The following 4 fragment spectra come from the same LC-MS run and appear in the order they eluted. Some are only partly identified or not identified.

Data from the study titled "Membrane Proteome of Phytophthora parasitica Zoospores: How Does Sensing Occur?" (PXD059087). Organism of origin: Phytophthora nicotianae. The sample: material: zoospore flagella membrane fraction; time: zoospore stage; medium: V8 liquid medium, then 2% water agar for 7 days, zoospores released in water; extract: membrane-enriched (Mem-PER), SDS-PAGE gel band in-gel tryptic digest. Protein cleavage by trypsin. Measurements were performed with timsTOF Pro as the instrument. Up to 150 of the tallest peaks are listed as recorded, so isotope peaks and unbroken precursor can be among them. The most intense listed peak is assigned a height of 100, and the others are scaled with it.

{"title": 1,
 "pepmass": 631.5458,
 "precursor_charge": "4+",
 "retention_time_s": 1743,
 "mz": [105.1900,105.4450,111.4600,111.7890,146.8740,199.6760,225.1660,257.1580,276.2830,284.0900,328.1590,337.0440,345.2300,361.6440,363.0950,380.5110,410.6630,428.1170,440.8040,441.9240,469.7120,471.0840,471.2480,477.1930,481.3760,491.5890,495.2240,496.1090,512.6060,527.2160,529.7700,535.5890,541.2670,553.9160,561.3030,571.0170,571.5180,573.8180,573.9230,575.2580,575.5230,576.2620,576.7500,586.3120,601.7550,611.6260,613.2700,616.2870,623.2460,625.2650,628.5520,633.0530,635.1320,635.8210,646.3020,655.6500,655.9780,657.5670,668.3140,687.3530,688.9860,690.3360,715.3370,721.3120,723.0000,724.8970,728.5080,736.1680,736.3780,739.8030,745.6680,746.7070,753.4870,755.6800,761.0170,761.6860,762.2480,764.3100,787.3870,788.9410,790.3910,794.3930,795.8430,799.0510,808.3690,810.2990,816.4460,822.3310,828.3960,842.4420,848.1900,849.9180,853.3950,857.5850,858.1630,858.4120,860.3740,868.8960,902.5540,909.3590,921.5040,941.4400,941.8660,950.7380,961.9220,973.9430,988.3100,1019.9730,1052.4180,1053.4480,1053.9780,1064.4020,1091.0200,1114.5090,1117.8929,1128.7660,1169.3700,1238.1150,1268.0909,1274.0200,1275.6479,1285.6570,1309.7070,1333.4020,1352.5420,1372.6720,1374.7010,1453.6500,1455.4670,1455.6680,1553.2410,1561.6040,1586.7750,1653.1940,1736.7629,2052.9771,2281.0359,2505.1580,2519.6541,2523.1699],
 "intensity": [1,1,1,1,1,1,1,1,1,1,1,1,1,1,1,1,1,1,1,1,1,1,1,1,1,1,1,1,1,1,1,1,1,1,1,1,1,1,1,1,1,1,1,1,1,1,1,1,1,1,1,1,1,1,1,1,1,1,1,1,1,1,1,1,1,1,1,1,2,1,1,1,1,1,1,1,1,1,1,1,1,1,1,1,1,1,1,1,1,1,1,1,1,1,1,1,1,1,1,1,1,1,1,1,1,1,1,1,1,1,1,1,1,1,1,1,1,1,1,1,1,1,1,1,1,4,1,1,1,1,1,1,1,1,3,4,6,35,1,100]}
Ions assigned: y_5 = 561.3030, y_6 = 690.3360, y_7 = 787.3870, y_9^2+ = 529.7700, y_10^2+ = 586.3120, y_11 = 1285.6570, y_12 = 1372.6720, y_13^2+ = 736.3780, y_14 = 1586.7750, y_20 = 2281.0359, y_20^3+ = 761.0170, b_9 = 1052.4180, b_12 = 1352.5420, b_15 = 1736.7629, b_15^2+ = 868.8960, y_2-17 = 257.1580, b_15-17^2+ = 860.3740
Sequences that fit:
- EIDISNQVDVSNLRDPETDAVR with a calcium ion in place of two protons (+37.947 Da); the site is not settled (prob. 0.40)

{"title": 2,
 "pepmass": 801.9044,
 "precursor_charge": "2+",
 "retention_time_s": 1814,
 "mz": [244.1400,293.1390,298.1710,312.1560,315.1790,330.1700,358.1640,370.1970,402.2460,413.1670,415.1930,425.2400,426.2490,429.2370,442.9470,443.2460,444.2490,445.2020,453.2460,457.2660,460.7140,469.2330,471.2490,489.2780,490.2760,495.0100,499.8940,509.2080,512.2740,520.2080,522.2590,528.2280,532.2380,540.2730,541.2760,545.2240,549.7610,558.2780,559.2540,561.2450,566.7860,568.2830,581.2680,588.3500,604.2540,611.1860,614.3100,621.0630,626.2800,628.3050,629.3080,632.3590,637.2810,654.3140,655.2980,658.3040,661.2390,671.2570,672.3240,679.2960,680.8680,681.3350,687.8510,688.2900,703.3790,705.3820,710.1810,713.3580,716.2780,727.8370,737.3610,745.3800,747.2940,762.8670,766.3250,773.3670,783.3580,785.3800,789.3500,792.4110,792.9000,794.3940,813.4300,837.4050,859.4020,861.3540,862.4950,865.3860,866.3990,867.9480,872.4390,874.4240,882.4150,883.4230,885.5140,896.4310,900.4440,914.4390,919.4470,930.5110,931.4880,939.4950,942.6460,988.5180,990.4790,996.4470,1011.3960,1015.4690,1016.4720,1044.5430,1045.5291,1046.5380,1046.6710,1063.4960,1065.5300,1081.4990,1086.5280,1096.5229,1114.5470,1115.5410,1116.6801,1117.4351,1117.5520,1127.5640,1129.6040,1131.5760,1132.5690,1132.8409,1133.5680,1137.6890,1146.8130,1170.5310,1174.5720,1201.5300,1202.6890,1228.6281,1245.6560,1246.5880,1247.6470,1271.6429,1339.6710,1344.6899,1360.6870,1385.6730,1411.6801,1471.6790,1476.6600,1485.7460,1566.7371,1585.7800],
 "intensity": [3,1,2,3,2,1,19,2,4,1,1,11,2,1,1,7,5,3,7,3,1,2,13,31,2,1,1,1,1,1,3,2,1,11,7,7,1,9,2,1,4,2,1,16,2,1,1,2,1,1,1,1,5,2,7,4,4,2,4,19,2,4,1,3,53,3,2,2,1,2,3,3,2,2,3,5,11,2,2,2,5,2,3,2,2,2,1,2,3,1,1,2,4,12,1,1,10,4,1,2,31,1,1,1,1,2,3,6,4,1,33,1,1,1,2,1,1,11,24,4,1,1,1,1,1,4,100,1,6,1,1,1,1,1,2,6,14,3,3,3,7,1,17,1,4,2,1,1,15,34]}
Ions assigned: y_3 = 402.2460, y_4 = 489.2780, y_5 = 588.3500, y_6 = 703.3790, y_8 = 931.4880, y_9 = 1045.5291, y_10 = 1132.5690, y_10^2+ = 566.7860, y_11 = 1245.6560, y_12 = 1360.6870, b_3 = 358.1640, b_4 = 471.2490, b_5 = 558.2780, b_6 = 672.3240, b_8 = 900.4440, b_9 = 1015.4690, b_10 = 1114.5470, y_11-17 = 1228.6281, b_4-18 = 453.2460, b_5-18 = 540.2730, b_6-18 = 654.3140, b_6-17 = 655.2980, b_7-18 = 783.3580, b_8-18 = 882.4150, b_8-17 = 883.4230, b_10-18 = 1096.5229, b_13-17 = 1411.6801, a_3 = 330.1700, a_8 = 872.4390, precursor-18^2+ = 792.9000, internal IDIS = 429.2370, b_5-18 M+1 = 541.2760, b_9 M+1 = 1016.4720, y_9 M+1 = 1046.5380, b_10 M+1 = 1115.5410, y_10 M+1 = 1133.5680
Sequences that fit:
- EIDISNQ[Deamidated]VDVSNLR (prob. 0.95)
Protein's organism: Phytophthora nicotianae

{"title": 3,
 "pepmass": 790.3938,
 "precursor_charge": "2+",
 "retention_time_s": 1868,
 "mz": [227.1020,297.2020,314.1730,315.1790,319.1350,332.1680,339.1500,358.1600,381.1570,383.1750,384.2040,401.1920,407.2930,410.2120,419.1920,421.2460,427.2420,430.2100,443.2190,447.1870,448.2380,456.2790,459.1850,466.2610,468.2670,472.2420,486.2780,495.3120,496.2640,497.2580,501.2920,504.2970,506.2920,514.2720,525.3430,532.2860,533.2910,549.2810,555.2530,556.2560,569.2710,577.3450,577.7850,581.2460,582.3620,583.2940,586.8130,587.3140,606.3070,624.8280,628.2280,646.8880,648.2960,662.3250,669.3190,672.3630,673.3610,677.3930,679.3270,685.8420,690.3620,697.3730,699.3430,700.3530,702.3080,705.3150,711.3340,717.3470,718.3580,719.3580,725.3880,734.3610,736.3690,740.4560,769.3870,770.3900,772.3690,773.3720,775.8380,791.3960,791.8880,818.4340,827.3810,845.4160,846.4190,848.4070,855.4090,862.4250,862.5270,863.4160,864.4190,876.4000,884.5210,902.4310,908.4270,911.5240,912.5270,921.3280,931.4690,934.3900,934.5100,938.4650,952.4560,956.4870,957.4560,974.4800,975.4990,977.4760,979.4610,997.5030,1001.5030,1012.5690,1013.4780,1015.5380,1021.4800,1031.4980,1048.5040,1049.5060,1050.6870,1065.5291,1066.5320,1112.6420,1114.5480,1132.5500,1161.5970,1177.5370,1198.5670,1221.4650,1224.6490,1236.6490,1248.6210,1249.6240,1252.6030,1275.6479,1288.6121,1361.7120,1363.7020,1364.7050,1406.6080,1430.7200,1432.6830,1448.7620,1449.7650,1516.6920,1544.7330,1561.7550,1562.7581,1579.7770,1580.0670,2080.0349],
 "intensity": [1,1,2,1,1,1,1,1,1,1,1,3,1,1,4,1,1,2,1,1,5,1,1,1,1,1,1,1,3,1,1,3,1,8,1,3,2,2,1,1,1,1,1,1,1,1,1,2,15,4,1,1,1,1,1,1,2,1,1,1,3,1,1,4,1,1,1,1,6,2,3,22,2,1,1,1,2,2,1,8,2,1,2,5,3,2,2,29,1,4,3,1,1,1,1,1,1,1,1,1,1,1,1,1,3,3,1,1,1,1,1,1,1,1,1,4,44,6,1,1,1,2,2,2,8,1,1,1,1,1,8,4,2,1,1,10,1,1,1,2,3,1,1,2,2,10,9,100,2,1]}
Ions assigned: y_3 = 448.2380, y_4 = 549.2810, y_5 = 606.3070, y_6 = 734.3610, y_7 = 862.4250, y_8 = 1048.5040, y_9 = 1161.5970, y_10 = 1248.6210, y_11 = 1361.7120, y_12 = 1448.7620, b_3 = 332.1680, b_4 = 419.1920, b_5 = 532.2860, b_6 = 718.3580, b_8 = 974.4800, b_9 = 1031.4980, b_10 = 1132.5500, y_6-17 = 717.3470, y_11-18^2+ = 672.3630, y_12-18 = 1430.7200, b_4-18 = 401.1920, b_5-18 = 514.2720, b_6-18 = 700.3530, b_8-18 = 956.4870, b_8-17 = 957.4560, b_9-18 = 1013.4780, b_10-18 = 1114.5480, precursor = 1579.7770, b_5 M+1 = 533.2910, b_6 M+1 = 719.3580, y_8 M+1 = 1049.5060, y_10 M+1 = 1249.6240, y_12 M+1 = 1449.7650
Sequences that fit:
- MSLSLWQQGTC[Carbamidomethyl]VR[Methyl] (prob. 0.90)

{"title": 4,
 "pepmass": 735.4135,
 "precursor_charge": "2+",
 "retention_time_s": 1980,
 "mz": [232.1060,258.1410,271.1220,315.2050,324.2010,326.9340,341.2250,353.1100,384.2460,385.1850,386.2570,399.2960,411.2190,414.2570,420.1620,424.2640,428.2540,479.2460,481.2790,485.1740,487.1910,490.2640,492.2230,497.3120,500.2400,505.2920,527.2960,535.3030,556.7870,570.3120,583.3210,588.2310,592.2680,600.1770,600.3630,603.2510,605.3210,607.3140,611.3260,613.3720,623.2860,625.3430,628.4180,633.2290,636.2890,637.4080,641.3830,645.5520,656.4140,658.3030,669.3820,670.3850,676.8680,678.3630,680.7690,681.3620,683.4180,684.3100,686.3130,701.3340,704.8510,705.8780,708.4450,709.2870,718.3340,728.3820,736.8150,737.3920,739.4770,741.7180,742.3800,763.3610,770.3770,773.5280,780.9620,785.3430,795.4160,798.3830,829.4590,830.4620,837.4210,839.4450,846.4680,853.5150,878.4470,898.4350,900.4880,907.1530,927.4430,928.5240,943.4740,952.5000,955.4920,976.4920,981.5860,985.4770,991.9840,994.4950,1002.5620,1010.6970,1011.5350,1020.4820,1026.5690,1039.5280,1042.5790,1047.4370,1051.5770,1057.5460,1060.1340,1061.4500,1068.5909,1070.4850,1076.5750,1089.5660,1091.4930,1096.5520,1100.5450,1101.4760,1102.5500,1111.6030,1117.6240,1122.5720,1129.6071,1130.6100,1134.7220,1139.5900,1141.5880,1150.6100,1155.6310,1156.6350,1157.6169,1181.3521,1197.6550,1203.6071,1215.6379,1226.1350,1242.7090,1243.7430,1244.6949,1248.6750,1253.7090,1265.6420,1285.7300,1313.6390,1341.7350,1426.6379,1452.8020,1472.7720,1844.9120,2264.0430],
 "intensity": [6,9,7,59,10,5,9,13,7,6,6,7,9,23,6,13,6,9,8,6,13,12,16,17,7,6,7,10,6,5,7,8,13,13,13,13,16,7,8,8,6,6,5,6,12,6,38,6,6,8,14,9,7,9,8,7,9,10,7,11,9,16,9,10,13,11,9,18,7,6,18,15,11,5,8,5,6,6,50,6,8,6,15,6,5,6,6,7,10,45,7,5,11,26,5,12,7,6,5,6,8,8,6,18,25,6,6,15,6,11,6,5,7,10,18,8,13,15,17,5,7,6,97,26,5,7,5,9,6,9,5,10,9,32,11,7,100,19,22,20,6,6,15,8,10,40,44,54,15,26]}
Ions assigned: y_3 = 315.2050, y_7 = 829.4590, y_8 = 928.5240, y_9 = 1042.5790, y_10 = 1129.6071, y_11 = 1242.7090, b_3 = 341.2250, b_4 = 428.2540, b_8 = 943.4740, b_10 = 1155.6310, y_10-18 = 1111.6030, y_10-17^2+ = 556.7870, y_12-18^2+ = 669.3820, b_4-17 = 411.2190, b_7-17 = 798.3830, b_9-17 = 1039.5280, y_7 M+1 = 830.4620, y_10 M+1 = 1130.6100
Sequences that fit:
- NILSNVC[Propionamide]QLVPAK (prob. 0.65)